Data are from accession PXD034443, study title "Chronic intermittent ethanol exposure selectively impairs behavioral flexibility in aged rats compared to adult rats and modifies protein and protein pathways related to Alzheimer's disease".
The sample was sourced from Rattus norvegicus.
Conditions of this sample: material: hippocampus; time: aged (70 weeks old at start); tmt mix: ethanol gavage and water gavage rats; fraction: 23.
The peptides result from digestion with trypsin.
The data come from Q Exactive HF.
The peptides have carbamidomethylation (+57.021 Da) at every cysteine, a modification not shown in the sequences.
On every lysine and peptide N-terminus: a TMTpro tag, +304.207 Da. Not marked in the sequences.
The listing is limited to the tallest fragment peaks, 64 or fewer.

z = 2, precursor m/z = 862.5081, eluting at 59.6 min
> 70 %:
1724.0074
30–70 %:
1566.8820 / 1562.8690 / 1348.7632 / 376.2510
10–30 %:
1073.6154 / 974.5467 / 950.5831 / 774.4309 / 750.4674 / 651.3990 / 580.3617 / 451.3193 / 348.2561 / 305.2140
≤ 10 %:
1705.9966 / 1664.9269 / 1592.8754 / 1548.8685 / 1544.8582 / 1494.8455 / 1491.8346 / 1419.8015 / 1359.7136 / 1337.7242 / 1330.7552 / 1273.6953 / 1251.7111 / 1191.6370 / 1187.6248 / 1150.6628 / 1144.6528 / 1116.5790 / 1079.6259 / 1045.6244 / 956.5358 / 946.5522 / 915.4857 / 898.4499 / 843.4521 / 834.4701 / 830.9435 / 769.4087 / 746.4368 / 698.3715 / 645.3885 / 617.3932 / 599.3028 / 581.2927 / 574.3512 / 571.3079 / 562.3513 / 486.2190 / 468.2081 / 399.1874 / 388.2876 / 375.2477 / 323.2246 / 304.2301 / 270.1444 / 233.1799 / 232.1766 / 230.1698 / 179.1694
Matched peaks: 1724.0074 = prec | 376.2510 = b1 | 1348.7632 = y10 | 651.3990 = y3 | 1073.6154 = b8 | 451.3193 = y1 | 750.4674 = y4 | 974.5467 = b7 | 348.2561 = a1 | 774.4309 = b5 | 580.3617 = y2 | 950.5831 = y6 | 305.2140 = tag ion | 1144.6528 = b9 | 1273.6953 = b10 | 645.3885 = b4 | 1079.6259 = y7 | 956.5358 = b7-H2O | 1150.6628 = y8 | 574.3512 = b3 | 399.1874 = int. PTAE | 843.4521 = b6-H2O | 599.3028 = int. PTAESL | 946.5522 = a7 | 1330.7552 = y10-H2O | 486.2190 = int. PTAES | 1251.7111 = y9 | 746.4368 = a5 | 617.3932 = a4 | 1045.6244 = a8 | 270.1444 = int. PTA | 562.3513 = y2-H2O
Candidate sequences: {"APTAESLVAEK": "confident, 99%"}
Formula: C64[13C]14H132N14[15N]4O24 | Calculated mass: 1723.0013 Da | Precursor mass error: +0.2 ppm | Explained intensity: 73% | Bonds covered: 9 of 10 | Species: Rattus norvegicus | Neutral mass: 1723.002 Da